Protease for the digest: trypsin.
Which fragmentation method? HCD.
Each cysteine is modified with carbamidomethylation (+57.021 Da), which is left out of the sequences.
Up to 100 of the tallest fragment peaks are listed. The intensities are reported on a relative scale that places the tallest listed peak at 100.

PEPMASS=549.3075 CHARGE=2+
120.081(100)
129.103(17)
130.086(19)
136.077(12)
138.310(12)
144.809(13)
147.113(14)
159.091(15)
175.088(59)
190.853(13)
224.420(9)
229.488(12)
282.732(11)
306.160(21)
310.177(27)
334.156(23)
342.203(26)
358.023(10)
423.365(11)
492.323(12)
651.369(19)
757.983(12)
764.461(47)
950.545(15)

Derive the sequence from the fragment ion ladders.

For the precursor at m/z 549.3075 in charge state 2+, the neutral mass is 1096.600 Da.

y-ion series, C-terminus onward, starting at 19.018 (water plus a proton):
y1 147.113: +128.095 = K
y2 310.177: +163.064 = Y
y? 651.369: +341.192 = an unassigned stretch
y? 764.461: +113.092 = L/I
y? 950.545: +186.084 = W
Taking the last y ion from MH+ leaves 147.06 = F

Together the steps give FWL[gap 341.192]YK, with each open stretch written as its mass. L is written for L/I.

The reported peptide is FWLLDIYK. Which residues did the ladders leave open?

The gap of 341.192 is LDI, calculated 341.195.
Total: 1096.596 Da calculated, 1096.600 Da from the precursor.

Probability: 0.99
Fragment matches: 147.113 (y1) | 310.177 (y2) | 651.369 (y5) | 764.461 (y6) | 950.545 (y7) | 334.156 (b2) | 129.103 (y1-18) | 130.086 (y1-17) | 306.160 (a2) | 342.203 (int LLD) | 120.081 (F immonium) | 136.077 (Y immonium) | 159.091 (W immonium)